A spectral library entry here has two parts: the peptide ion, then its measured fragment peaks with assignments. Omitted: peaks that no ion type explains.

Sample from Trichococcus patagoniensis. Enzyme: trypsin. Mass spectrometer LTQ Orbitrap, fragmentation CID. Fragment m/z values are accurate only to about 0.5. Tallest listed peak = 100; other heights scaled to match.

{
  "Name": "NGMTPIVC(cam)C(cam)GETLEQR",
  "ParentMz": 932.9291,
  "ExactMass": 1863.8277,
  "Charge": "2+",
  "peak_list": [[386.02, 5, "b4-H2O"], [404.04, 10, "b4"], [432.23, 11, "y3"], [596.03, 5, "b6-H2O"], [614.03, 9, "b6"], [646.12, 4, "y5"], [695.19, 19, "b7-H2O"], [713.07, 15, "b7"], [731.32, 71, "y12++"], [781.82, 39, "y13++"], [832.43, 12, "y7"], [855.31, 4, "b8-H2O"], [873.20, 4, "b8"], [875.79, 7, "y15++"], [923.98, 6, "parent-H2O++"], [992.21, 15, "y8"], [1015.23, 3, "b9-H2O"], [1033.28, 6, "b9"], [1073.24, 3, "b10-NH3"], [1090.48, 2, "b10"], [1152.34, 78, "y9"], [1219.12, 10, "b11"], [1251.41, 41, "y10"], [1252.23, 2, "y10 iso1"], [1302.32, 3, "b12-H2O"], [1461.58, 100, "y12"], [1562.74, 24, "y13"]]
}
Probability: 0.99

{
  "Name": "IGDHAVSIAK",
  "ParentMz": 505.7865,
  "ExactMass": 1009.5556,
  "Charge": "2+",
  "peak_list": [[201.00, 11, "y2-NH3"], [363.12, 37, "y7++"], [418.13, 21, "y4"], [420.58, 40, "y8++"], [449.27, 72, "y9++"], [494.14, 22, "b5"], [496.54, 100, "parent-H2O++"], [517.18, 18, "y5"], [588.19, 27, "y6"], [593.17, 16, "b6"], [662.18, 16, "b7-H2O"], [725.35, 30, "y7"], [775.30, 21, "b8-H2O"], [793.27, 30, "b8"], [846.30, 8, "b9-H2O"], [864.39, 41, "b9"], [897.39, 13, "y9"]]
}
Probability: 0.99

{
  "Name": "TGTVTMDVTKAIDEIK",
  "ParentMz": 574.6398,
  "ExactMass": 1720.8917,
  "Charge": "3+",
  "peak_list": [[389.51, 6, "y3"], [517.81, 12, "b10++"], [600.93, 7, "b12-H2O++"], [631.94, 11, "y11++"], [682.36, 100, "y12++"], [731.87, 70, "b14++ or y13++"], [782.43, 48, "y14++"]]
}
Probability: 0.99

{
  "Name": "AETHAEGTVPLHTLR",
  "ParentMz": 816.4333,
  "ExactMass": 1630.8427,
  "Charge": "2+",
  "peak_list": [[389.23, 5, "y3"], [439.04, 10, "b4"], [482.20, 3, "a5"], [510.12, 30, "b5"], [526.35, 7, "y4"], [639.19, 44, "b6"], [640.23, 6, "b6 iso1"], [666.19, 20, "y12++"], [678.29, 5, "b7-H2O"], [696.15, 11, "b7"], [707.41, 9, "y13-H2O++"], [716.24, 43, "y13++"], [736.35, 100, "y6"], [797.33, 25, "b8"], [807.49, 56, "parent-H2O++"], [835.41, 21, "y7"], [868.33, 3, "a9"], [878.27, 53, "b9-H2O"], [879.25, 8, "b9-H2O iso1"], [896.28, 42, "b9"], [897.32, 8, "b9 iso1"], [936.45, 11, "y8"], [937.56, 3, "y8 iso1"], [993.42, 69, "y9"], [994.58, 12, "y9 iso1"], [1106.40, 8, "b11"], [1122.52, 53, "y10"], [1123.48, 6, "y10 iso1"], [1175.67, 3, "y11-H2O"], [1193.47, 44, "y11"]]
}
Probability: 0.99

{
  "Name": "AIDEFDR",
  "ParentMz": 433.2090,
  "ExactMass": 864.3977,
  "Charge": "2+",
  "peak_list": [[157.00, 9, "a2 or y1-H2O"], [184.98, 20, "b2"], [290.10, 4, "y2"], [300.23, 3, "b3"], [341.17, 17, "y5++"], [401.18, 6, "a4"], [423.92, 14, "parent-H2O++"], [437.30, 2, "y3"], [566.32, 7, "y4"], [681.14, 100, "y5"], [682.12, 2, "y5 iso1"]]
}
Probability: 0.99